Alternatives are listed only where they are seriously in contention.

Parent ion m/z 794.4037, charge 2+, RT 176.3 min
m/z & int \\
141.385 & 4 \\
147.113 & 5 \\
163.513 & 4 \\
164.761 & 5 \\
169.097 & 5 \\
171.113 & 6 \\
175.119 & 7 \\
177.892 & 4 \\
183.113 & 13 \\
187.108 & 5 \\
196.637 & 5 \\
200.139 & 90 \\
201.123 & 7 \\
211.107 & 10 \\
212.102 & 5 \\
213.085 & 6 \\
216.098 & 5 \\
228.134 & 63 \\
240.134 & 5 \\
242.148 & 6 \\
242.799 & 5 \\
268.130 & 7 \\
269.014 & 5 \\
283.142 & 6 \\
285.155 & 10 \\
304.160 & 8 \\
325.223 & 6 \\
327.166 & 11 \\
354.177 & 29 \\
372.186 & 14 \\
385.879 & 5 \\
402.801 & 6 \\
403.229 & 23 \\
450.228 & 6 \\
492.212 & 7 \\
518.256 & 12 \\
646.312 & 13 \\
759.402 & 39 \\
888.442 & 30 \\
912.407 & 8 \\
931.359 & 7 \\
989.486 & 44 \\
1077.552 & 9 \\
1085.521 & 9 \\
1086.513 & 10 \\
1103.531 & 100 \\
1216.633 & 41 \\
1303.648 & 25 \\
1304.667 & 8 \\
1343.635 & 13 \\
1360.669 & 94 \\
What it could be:
  NLGSINTELQDVQ[+0.9840]R (99%)
Modifications: deamidation on Q13
Elemental formula: C65H110N20O26
Calculated mass: 1586.7900 Da
Precursor error: +1.8 ppm
Matched intensity: 79%
Backbone bonds with an ion: 12 of 13
Source protein: Vesicle-trafficking protein SEC22b (SEC22B, O75396)
Position in protein: 134-147
Measured neutral mass: 1586.793 Da
Labelled peaks:
y1: 175.119
y2: 304.160
y3: 403.229
y4: 518.256
y5: 646.312
y6: 759.402
y7: 888.442
y8: 989.486
y9: 1103.531
y11: 1303.648
y12: 1360.669
b2: 228.134
b3: 285.155
b4: 372.186
y9-H2O: 1085.521
y9-NH3: 1086.513
y12-NH3: 1343.635
b2-NH3: 211.107
b3-NH3: 268.130
b4-H2O: 354.177
a2: 200.139
internal LG: 171.113
internal SI-H2O: 183.113
internal SI: 201.123
internal NT: 216.098
internal LQ: 242.148

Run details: The sample is from Homo sapiens. Experimental condition: strain: U2OS; material: whole cell lysate; method: SILAC (light vs heavy arginine), Q Exactive Top10 DDA. Proteins were proteolysed with trypsin. Which fragmentation method? HCD.